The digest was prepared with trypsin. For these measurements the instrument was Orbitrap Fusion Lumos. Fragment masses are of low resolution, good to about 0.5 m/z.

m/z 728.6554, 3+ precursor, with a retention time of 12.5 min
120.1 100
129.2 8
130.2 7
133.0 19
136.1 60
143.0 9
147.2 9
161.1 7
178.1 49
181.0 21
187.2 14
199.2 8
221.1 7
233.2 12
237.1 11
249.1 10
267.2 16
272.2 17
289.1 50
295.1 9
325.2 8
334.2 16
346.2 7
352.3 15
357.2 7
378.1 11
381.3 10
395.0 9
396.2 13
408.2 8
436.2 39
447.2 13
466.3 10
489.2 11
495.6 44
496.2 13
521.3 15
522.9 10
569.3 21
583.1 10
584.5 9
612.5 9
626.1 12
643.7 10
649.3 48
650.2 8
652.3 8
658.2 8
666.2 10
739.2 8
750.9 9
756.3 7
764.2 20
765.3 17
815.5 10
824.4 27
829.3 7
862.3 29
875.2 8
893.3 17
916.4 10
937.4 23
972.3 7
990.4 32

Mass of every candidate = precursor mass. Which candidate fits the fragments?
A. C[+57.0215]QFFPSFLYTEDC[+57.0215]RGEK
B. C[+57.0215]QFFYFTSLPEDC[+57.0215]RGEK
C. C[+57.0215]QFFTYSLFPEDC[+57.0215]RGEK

Selected: C, C[+57.0215]QFFTYSLFPEDC[+57.0215]RGEK.

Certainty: 99%
Matched peaks: F immonium 120.1; a1 133.0; Y immonium 136.1; y1 147.2; b2 289.1; b3 436.2; y4 489.2; y8++ 495.6; y9++ 569.3; b4 583.1; y10++ 626.1; y5 649.3; y5 iso1 650.2; b5-H2O 666.2; y12++ 750.9; y6 764.2; b6-H2O 829.3; y7 893.3; b7-H2O 916.4; y8-H2O 972.3; y8 990.4